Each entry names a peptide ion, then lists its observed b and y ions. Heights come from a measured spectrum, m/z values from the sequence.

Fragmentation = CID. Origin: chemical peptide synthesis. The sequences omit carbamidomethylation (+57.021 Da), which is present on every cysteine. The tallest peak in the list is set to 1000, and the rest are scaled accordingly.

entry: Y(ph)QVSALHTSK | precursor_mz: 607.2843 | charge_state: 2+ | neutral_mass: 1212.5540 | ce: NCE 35
234.145 [70] y2
293.171 [50] y5^2
328.690 [80] y6^2
335.193 [120] y3
372.096 [580] b2
421.740 [20] y8^2
471.164 [250] b3
472.251 [280] y4
485.769 [80] y9^2
490.716 [90] b8^2
534.232 [20] b9^2
558.196 [220] b4
585.336 [420] y5
629.233 [40] b5
656.373 [210] y6
742.317 [100] b6
743.405 [1000] y7
842.473 [650] y8
879.376 [160] b7
970.532 [10] y9
980.424 [70] b8
1067.456 [70] b9

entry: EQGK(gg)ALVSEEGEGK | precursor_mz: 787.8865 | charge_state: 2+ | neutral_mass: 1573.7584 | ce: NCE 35
258.108 [10] b2
315.130 [20] b3
333.177 [10] y3
390.198 [100] y4
464.248 [10] b8^2
519.241 [130] y5
557.268 [30] b4
593.291 [50] b10^2
628.305 [30] b5
630.825 [50] y11^2
648.284 [120] y6
659.336 [250] y12^2
714.834 [70] b13^2
723.365 [170] y13^2
735.316 [1000] y7
741.389 [70] b6
834.384 [460] y8
840.457 [190] b7
927.489 [30] b8
947.468 [340] y9
1018.505 [500] y10
1056.532 [30] b9
1185.575 [40] b10
1260.643 [30] y11
1317.664 [90] y12
1371.639 [50] b12

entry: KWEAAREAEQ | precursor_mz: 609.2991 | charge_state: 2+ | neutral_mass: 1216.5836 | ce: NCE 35
276.119 [20] y2
315.182 [70] b2
371.703 [10] b6^2
387.691 [20] y7^2
436.225 [10] b7^2
444.224 [90] b3
471.743 [50] b8^2
476.199 [20] y4
515.261 [50] b4
536.265 [460] b9^2
545.252 [250] y9^2
586.298 [70] b5
632.300 [100] y5
703.337 [170] y6
742.399 [50] b6
774.374 [480] y7
871.442 [70] b7
903.417 [770] y8
942.479 [130] b8
1071.522 [260] b9
1089.496 [1000] y9

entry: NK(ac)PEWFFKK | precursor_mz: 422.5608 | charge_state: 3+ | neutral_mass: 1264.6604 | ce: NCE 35
285.156 [250] b2
378.216 [100] y5^2
442.737 [10] y6^2
491.263 [1000] y7^2
511.251 [50] b4
569.345 [50] y4
576.316 [80] y8^2
697.330 [20] b5
755.424 [20] y5

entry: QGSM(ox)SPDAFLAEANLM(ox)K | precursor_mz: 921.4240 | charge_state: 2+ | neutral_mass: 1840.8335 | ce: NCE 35
294.148 [80] y2
407.232 [110] y3
420.155 [20] b4
507.187 [70] b5
521.275 [280] y4
562.294 [30] y10^2
592.312 [460] y5
619.808 [20] y11^2
668.334 [130] y12^2
711.850 [40] y13^2
719.266 [110] b7
721.355 [550] y6
785.368 [50] y14^2
790.304 [190] b8
792.392 [830] y7
828.884 [160] y15^2
857.395 [160] y16^2
905.476 [700] y8
937.372 [60] b9
1050.456 [130] b10
1052.544 [650] y9
1121.493 [120] b11
1123.582 [410] y10
1238.609 [90] y11
1250.536 [100] b12
1321.573 [60] b13
1335.661 [1000] y12
1422.693 [320] y13
1435.616 [40] b14
1548.700 [30] b15
1569.729 [40] y14
1656.761 [10] y15
1695.735 [40] b16

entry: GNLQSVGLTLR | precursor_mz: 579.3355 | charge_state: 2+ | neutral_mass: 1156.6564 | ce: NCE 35
172.072 [30] b2
175.119 [20] y1
285.156 [150] b3
288.203 [90] y2
389.251 [390] y3
413.214 [90] b4
437.261 [40] y8^2
493.803 [340] y9^2
500.246 [90] b5
502.335 [190] y4
550.825 [10] y10^2
559.356 [1000] y5
599.315 [200] b6
656.336 [50] b7
658.425 [280] y6
745.457 [670] y7
769.420 [160] b8
870.468 [70] b9
873.515 [310] y8
983.552 [40] b10
986.599 [40] y9

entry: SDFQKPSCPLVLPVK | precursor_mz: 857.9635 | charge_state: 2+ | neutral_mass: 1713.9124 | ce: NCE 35
343.234 [100] y3
350.135 [40] b3
456.318 [80] y4
478.193 [70] b4
555.386 [20] y5
606.288 [20] b5
619.370 [70] y11^2
703.341 [10] b6
735.376 [10] b13^2
756.934 [240] y13^2
765.523 [60] y7
784.911 [10] b14^2
790.373 [10] b7
814.447 [30] y14^2
925.554 [20] y8
950.404 [30] b8
1012.586 [30] y9
1109.639 [1000] y10
1160.541 [10] b10
1237.734 [90] y11
1259.609 [80] b11
1372.693 [170] b12
1568.814 [20] b14

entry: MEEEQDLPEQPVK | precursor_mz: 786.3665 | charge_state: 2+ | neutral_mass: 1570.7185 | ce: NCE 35
261.090 [30] b2
343.234 [140] y3
390.133 [30] b3
471.293 [40] y4
519.176 [40] b4
527.282 [30] y9^2
591.804 [150] y10^2
600.335 [40] y5
647.234 [60] b5
656.325 [50] y11^2
697.388 [1000] y6
720.846 [20] y12^2
762.261 [130] b6
810.472 [130] y7
875.345 [430] b7
925.499 [130] y8
972.398 [10] b8
1053.557 [100] y9
1101.440 [30] b9
1182.600 [60] y10
1229.499 [140] b10
1311.643 [40] y11
1425.620 [50] b12

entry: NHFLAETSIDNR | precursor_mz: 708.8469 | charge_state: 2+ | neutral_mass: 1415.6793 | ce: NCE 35
252.109 [350] b2
289.162 [440] y2
399.178 [510] b3
404.189 [100] y3
512.262 [290] b4
517.273 [100] y4
583.299 [230] b5
604.305 [250] y5
651.826 [230] y11^2
712.341 [50] b6
813.389 [100] b7
834.395 [500] y7
900.421 [40] b8
905.432 [980] y8
1013.505 [30] b9
1018.516 [960] y9
1128.532 [330] b10
1165.585 [1000] y10
1242.575 [20] b11